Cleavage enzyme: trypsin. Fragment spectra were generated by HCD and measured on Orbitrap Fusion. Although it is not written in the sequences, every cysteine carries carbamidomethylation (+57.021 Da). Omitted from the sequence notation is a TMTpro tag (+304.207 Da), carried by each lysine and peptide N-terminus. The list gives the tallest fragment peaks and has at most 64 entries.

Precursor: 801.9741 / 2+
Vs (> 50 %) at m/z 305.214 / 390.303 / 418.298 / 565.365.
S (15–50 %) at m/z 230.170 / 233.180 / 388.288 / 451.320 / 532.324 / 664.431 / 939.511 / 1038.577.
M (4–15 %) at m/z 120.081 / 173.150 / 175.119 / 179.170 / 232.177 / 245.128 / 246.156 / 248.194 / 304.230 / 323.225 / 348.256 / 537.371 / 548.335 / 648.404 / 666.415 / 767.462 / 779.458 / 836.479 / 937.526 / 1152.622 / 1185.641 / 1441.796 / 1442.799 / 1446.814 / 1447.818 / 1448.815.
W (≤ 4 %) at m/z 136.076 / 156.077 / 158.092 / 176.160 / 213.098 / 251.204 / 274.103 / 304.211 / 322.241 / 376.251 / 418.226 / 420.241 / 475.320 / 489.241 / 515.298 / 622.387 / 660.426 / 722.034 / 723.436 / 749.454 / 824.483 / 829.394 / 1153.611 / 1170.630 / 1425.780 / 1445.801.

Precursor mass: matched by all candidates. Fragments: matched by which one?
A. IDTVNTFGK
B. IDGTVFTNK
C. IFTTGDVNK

Chosen: C (IFTTGDVNK). b and y ion matches: 4 for A, 8 for B and 14 for C.

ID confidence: 0.99
Peak annotations:
imm. F	120.08
TGD internal	274.10
cleaved tag	305.21
a1	390.30
b1	418.30
y1	451.32
a2	537.37
y2-NH3	548.34
b2	565.37
b3-H2O	648.40
y3	664.43
b3	666.42
b4-H2O	749.45
b4	767.46
y4	779.46
b5	824.48
y5	836.48
y6	937.53
b6	939.51
b7	1038.58
b8	1152.62
y8	1185.64